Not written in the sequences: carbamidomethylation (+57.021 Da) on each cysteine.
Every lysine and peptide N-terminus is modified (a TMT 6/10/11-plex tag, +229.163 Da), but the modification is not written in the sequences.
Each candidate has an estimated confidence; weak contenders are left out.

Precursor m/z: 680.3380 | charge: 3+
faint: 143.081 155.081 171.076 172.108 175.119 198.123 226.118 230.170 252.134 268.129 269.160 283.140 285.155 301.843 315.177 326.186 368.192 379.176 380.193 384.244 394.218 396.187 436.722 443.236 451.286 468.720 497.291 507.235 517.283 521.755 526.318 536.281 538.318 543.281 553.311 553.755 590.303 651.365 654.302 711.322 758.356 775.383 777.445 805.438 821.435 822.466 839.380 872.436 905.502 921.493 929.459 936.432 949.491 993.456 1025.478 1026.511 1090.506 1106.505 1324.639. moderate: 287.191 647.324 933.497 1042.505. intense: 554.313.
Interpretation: GPP(+15.99)GPPGQP(+15.99)GPQGFQGM(+15.99)R
Certainty: medium, 70%
Measured neutral mass: 2037.992 Da
Labelled peaks: 554.313 = b4, 1042.505 = y10-CH4SO, 647.324 = y6-CH4SO, 933.497 = b8, 287.191 = b1, 526.318 = a4, 872.436 = y8-CH4SO, 283.140 = internal-PGQ, 929.459 = y9-CH4SO, 711.322 = y6, 384.244 = b2, 380.193 = internal-PPGQ, 226.118 = internal-PQ, 230.170 = cleaved tag, 436.722 = y8-CH4SO^2, 805.438 = b7, 396.187 = internal-PGQP(+15.99), 905.502 = a8, 315.177 = y3-CH4SO, 775.383 = y7-CH4SO, 155.081 = internal-GP, 171.076 = internal-P(+15.99)G, 1106.505 = y10, 379.176 = y3, 468.720 = y8^2, 175.119 = y1, 521.755 = y10-CH4SO^2, 443.236 = y4-CH4SO, 651.365 = b5, 590.303 = y5-CH4SO, 268.129 = internal-PP(+15.99)G, 497.291 = b3, 553.755 = y10^2, 143.081 = internal-P(+15.99)G-CO, 936.432 = y8, 839.380 = y7, 507.235 = y4, 1324.639 = y13-CH4SO, 993.456 = y9, 252.134 = internal-GPP, 654.302 = y5, 777.445 = a7, 198.123 = internal-PQ-CO

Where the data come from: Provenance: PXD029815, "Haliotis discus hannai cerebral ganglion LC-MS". The sample derives from Haliotis discus hannai. Conditions of this sample: run type: fraction series; material: cerebral ganglion; time of day: 00:00 (group D) and 12:00 (group L) mixed in TMT set. Digest: trypsin. Instrument: LTQ FT (fragmentation by HCD).